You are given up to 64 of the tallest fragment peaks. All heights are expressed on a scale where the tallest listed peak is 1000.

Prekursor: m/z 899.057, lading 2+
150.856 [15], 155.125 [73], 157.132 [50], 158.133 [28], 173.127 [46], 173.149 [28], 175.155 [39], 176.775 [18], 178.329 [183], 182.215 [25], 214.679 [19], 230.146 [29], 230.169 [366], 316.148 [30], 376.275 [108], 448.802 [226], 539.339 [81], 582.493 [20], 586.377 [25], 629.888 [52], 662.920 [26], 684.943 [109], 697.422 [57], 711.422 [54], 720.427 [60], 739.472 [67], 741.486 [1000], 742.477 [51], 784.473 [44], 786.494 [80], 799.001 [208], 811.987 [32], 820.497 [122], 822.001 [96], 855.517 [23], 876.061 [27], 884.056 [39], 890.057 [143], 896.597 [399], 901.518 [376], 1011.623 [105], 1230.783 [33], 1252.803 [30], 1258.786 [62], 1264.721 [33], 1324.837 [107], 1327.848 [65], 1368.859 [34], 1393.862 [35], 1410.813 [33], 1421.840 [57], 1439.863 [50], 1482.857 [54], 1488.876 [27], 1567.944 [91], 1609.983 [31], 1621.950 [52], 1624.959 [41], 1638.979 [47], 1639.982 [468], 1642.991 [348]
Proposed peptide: SIDLK[+229.1629]DK[+229.1629]YK[+229.1629]
Confidence: 0.99
PTMs: a TMT 6/10/11-plex tag on K5, a TMT 6/10/11-plex tag on K7 and a TMT 6/10/11-plex tag on K9 | Formula: C74[13C]12H144N15[15N]3O22 | Monoisotopic mass: 1796.1016 Da | Cleavages seen: 7 of 8 | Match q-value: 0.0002 | Protein match: 60 kDa heat shock protein, mitochondrial (HSPD1, P10809) | Organism: Homo sapiens | Observed mass: 1796.099 Da
Marked peaks: y6++ = 741.486 | y3+ = 896.597 | b6+ = 901.518 | tag ion = 230.169 | y7++ = 799.001 | precursor-H2O++ = 890.057 | y5++ = 684.943 | y1+ = 376.275 | y4+ = 1011.623 | y2+ = 539.339 | b5+ = 786.494 | b7+ = 1258.786 | b8+ = 1421.840 | b8++ = 711.422 | b7++ = 629.888 | a2+ = 173.127 | a7+ = 1230.783 | b3+ = 316.148 | int. DLK[+229.1629] = 586.377

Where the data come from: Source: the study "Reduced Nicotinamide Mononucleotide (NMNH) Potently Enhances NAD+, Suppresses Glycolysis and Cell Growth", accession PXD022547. Organism of origin: Homo sapiens. Sample conditions: material: cultured cells. Enzyme used for proteolysis: trypsin. Instrument: Orbitrap Fusion Lumos; fragmentation: HCD.